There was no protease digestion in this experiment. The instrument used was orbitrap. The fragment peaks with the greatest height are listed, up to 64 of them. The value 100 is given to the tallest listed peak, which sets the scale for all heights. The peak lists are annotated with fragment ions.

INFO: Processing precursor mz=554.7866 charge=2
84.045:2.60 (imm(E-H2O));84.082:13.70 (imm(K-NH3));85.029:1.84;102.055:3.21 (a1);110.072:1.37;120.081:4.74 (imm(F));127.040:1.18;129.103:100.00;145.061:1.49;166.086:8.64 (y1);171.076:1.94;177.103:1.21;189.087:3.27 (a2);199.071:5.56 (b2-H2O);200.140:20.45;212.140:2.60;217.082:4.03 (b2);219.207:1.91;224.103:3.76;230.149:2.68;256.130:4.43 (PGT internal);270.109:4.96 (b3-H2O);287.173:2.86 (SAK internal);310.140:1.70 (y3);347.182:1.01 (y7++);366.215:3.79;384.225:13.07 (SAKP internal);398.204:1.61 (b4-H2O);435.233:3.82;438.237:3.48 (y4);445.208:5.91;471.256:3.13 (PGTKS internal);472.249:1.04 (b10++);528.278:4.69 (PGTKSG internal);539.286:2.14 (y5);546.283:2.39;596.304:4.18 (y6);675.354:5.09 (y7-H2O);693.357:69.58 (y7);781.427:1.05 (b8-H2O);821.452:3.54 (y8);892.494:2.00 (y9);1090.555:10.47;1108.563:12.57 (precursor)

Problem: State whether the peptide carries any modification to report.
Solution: No, none.

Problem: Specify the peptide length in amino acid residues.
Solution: 11 amino acid residues.

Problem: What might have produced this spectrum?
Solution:
  ESAKPGTKSGF	99%

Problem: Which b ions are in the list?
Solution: b2 and b10.

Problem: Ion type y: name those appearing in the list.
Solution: y1, y3, y4, y5, y6, y7, y8 and y9.

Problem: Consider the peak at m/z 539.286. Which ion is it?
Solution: The peak at m/z 539.286 belongs to y5, i.e. the last 5 residues (TKSGF), charge 1+.